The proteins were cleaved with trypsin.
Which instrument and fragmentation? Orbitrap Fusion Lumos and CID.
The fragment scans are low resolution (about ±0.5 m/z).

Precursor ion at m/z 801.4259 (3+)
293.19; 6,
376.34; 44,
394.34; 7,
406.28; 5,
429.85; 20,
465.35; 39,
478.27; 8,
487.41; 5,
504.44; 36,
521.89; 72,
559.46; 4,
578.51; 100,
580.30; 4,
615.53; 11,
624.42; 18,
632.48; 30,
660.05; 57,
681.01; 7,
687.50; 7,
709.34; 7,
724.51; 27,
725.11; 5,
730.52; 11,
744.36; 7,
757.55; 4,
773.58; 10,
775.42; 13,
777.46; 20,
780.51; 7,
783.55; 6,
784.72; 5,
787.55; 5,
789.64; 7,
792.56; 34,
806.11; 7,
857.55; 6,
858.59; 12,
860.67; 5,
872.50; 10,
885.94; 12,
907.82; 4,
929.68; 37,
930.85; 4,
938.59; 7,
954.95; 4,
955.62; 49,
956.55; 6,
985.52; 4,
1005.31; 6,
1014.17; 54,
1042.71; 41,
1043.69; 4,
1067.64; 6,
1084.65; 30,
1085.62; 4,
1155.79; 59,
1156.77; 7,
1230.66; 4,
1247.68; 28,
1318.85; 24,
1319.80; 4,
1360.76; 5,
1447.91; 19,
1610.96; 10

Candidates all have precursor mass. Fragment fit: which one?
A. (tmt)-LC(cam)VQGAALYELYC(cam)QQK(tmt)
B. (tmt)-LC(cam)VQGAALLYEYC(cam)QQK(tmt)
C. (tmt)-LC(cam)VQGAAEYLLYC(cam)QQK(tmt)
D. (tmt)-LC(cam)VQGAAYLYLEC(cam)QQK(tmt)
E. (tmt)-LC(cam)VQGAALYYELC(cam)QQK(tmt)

B
How many b and y ions does each candidate match? 15 for A, 20 for B, 12 for C, 9 for D and 12 for E.

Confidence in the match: 0.99
Matched peaks: 376.34 = y1; 429.85 = b6^2; 465.35 = b7^2; 478.27 = y5^2; 487.41 = y2-NH3; 504.44 = y2; 521.89 = b8^2; 578.51 = b9^2; 615.53 = y3-NH3 or y7-H2O^2; 624.42 = y7^2; 632.48 = y3; 660.05 = b10^2; 681.01 = y8^2; 724.51 = b11^2; 730.52 = b4; 775.42 = y4-NH3; 787.55 = b5; 792.56 = y4; 806.11 = b12^2; 858.59 = b6; 885.94 = b13^2; 929.68 = b7; 930.85 = b7 isotope; 938.59 = y5-NH3; 955.62 = y5; 956.55 = y5 isotope; 1014.17 = b15^2; 1042.71 = b8; 1043.69 = b8 isotope; 1067.64 = y6-NH3; 1084.65 = y6; 1085.62 = y6 isotope; 1155.79 = b9; 1156.77 = b9 isotope; 1230.66 = y7-NH3; 1247.68 = y7; 1318.85 = b10; 1319.80 = b10 isotope; 1360.76 = y8; 1447.91 = b11; 1610.96 = b12